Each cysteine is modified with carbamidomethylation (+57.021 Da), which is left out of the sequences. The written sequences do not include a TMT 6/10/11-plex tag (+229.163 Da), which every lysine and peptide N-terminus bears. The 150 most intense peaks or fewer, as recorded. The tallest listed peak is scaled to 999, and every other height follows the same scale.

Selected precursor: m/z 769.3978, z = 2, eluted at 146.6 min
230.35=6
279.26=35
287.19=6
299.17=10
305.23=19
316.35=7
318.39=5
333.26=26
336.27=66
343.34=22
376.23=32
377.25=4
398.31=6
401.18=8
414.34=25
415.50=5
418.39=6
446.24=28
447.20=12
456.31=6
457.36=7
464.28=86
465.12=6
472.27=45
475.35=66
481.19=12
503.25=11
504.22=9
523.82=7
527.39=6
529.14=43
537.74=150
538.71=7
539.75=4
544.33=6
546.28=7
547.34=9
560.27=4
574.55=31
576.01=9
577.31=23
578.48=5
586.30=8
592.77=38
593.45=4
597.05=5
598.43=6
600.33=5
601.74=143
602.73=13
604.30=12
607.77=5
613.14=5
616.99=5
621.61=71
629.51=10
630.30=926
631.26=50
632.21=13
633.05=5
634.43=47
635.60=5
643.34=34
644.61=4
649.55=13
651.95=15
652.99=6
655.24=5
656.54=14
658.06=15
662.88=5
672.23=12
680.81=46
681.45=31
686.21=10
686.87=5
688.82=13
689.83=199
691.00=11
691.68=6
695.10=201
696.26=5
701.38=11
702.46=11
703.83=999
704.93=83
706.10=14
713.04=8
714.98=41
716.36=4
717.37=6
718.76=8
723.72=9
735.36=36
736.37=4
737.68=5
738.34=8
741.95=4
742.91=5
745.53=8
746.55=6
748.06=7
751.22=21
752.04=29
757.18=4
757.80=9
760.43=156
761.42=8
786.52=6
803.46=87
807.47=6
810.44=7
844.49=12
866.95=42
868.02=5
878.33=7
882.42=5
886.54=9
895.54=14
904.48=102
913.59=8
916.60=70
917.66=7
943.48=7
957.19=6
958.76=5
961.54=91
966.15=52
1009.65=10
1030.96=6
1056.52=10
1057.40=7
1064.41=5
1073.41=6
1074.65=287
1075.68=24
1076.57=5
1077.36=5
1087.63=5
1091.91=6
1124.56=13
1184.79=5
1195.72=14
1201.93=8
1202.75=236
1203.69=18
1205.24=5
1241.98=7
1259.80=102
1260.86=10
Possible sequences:
1. LADNCTGLQGFL	99%
Precursor error: +0.1 ppm; Intensity explained: 27%; Bond coverage: 9 of 11; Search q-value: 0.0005; Precursor neutral mass: 1536.781 Da; Order not shown by the fragments: D3-N4, F11-L12
Assignments: 1074.65 is b(8) | 1202.75 is b(9) | 760.43 is precursor-H2O²⁺ | 1259.80 is b(10) | 904.48 is b(6) | 961.54 is b(7) | 803.46 is b(5) | 464.28 is y(4) | 336.27 is y(3) | 634.43 is y(6) | 735.36 is y(7) | 279.26 is y(2) | 643.34 is b(4) | 446.24 is y(4)-H2O | 414.34 is b(2) | 1075.68 is b(8) iso1 | 577.31 is y(5) | 343.34 is b(1) | 1203.69 is b(9) iso1 | 1260.86 is b(10) iso1 | 465.12 is y(4) iso1 | 635.60 is y(6) iso1 | 415.50 is b(2) iso1 | 578.48 is y(5) iso1 | 736.37 is y(7) iso1

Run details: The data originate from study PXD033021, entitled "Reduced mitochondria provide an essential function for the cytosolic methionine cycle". The sample analysed here came from Paratrimastix pyriformis. Protease: trypsin. Spectra were acquired by CID fragmentation; the instrument was Orbitrap Fusion. Fragment masses are of low resolution, good to about 0.5 m/z.